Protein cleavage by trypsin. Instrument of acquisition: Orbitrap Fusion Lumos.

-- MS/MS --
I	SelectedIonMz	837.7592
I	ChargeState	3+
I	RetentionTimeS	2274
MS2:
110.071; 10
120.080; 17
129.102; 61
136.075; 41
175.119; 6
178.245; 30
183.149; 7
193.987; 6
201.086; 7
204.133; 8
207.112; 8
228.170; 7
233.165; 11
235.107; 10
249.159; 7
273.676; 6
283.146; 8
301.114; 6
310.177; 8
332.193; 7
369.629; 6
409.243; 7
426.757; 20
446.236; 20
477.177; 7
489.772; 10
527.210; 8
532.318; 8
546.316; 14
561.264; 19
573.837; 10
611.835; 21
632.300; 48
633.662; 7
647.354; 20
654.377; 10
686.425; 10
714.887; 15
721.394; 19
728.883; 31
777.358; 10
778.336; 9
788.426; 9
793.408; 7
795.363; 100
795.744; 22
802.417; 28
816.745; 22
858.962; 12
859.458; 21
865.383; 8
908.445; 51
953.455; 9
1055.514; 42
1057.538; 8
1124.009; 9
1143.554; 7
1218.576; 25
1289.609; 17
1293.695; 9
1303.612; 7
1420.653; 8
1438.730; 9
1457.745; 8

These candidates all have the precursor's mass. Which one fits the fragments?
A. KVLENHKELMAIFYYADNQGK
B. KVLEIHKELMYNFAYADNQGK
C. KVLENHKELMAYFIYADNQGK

Candidate C.

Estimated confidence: high
Marked peaks: 204.13 (y2) | 332.19 (y3) | 446.24 (y4) | 561.26 (y5) | 632.30 (y6) | 795.36 (y7) | 908.45 (y8) | 1055.51 (y9) | 1218.58 (y10) | 1289.61 (y11) | 1420.65 (y12) | 228.17 (b2) | 721.39 (b6) | 489.77 (b8++) | 546.32 (b9++) | 611.84 (b10++) | 1293.70 (b11) | 647.35 (b11++) | 728.88 (b12++) | 802.42 (b13++) | 858.96 (b14++) | 129.10 (y1-H2O) | 777.36 (y7-H2O) | 778.34 (y7-NH3) | 793.41 (b13-H2O++) | 207.11 (AY-CO internal) | 235.11 (AY internal) | 301.11 (ADN internal) | 110.07 (imm H) | 120.08 (imm F) | 136.08 (imm Y) | 859.46 (b14++ isotope)